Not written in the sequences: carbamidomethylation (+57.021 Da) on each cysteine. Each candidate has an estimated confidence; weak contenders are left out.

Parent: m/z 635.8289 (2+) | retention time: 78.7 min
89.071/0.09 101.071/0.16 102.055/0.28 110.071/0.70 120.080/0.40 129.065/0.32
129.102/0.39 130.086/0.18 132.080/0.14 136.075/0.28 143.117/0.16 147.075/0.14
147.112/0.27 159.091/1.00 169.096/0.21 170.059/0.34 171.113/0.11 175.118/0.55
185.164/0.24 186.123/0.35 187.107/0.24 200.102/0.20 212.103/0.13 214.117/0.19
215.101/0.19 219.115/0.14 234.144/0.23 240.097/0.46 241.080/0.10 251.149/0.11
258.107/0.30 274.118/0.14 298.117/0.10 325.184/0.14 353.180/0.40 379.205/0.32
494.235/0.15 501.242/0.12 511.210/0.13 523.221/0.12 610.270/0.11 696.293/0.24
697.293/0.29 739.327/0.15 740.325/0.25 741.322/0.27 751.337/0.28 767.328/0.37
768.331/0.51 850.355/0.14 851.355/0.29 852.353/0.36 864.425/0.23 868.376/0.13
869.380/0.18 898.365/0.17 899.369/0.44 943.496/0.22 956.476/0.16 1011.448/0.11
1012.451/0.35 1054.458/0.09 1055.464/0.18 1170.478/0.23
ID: LGVHILDTCSR
Confidence: highly likely
Calculated monoisotopic mass: 1269.6500 Da
Intensity explained: 14%
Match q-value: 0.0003
Protein: Metabotropic glutamate receptor 3 (Grm3, Q9QYS2)
Organism: Mus musculus
Assigned peaks: immonium H (110.071); a2 (143.117); b2 (171.113); y1 (175.118); y8(2+) (501.242); y4 (523.221); y6 (751.337); y7 (864.425)

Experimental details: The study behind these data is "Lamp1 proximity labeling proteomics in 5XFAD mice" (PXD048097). This one is from Mus musculus. Conditions of this sample: treatment: proximity labeling with Lamp1 bait. Protease: trypsin. Instrument: Q Exactive, HCD.